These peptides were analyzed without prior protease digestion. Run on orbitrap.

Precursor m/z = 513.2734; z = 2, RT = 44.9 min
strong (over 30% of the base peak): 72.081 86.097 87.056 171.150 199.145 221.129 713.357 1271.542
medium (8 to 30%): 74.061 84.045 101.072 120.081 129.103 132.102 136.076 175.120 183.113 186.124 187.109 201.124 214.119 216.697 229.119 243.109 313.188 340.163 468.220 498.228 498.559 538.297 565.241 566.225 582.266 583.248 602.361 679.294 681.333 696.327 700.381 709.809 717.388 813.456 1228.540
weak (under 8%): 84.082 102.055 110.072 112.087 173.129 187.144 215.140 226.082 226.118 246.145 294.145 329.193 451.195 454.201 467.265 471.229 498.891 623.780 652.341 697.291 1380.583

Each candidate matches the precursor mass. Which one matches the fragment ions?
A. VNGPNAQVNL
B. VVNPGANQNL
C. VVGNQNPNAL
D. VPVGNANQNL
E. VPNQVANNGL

Option: B; peptide: VVNPGANQNL. Counting the matched b and y ions gives 4 for A, 8 for B, 2 for C, 5 for D and 2 for E.

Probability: 0.99
Peak annotations: 132.102 = y1 +L, 246.145 = y2 +N, 713.357 = y7, 199.145 = b2 +VV, 313.188 = b3 +N, 467.265 = b5 +PG, 538.297 = b6 +A, 652.341 = b7 +N, 229.119 = y2-NH3, 696.327 = y7-NH3, 171.150 = a2, 226.118 = int. PGA, 243.109 = int. GAN, 340.163 = int. NPGA, 468.220 = int. PGANQ, 582.266 = int. PGANQN, 72.081 = imm. V, 84.045 = imm. Q-NH3, 86.097 = imm. L/I, 87.056 = imm. N, 101.072 = imm. Q